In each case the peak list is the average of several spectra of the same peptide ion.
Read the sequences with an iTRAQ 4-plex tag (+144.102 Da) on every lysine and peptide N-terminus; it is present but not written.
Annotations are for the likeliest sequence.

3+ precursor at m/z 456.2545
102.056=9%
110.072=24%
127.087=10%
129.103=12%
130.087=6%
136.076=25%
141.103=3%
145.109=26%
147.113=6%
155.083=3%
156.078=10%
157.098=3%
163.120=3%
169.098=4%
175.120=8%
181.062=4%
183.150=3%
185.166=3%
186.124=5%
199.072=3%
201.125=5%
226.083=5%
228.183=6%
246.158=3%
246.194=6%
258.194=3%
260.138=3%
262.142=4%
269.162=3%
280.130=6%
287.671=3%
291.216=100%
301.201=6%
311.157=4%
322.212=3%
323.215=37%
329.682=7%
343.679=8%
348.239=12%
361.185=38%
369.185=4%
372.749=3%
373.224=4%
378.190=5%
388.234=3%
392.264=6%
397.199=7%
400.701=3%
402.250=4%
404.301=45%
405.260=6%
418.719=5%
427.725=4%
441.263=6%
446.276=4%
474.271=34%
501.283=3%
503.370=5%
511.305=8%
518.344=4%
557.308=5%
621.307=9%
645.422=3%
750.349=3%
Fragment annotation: 291.216 y1 +K, 404.301 y2 +I, 503.370 y3 +V, 246.158 b1 +T, 361.185 b2 +D, 474.271 b3 +L, 621.307 b4 +M[+15.9949], 750.349 b5 +E, 557.308 b4-CH4SO, 446.276 a3, 102.056 imm. E, 145.109 cleaved tag
Possible identities: {"TDLM[+15.9949]ENVIK": 0.99}
PTMs: oxidation on M4 | Formula: C53[13C]6H103N13[15N]2O19S | Theoretical neutral mass: 1365.7417 Da | Explained intensity: 46% | Bonds covered: 8 of 8

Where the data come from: The sample derives from Plasmodium falciparum. The peptide ions were fragmented by HCD.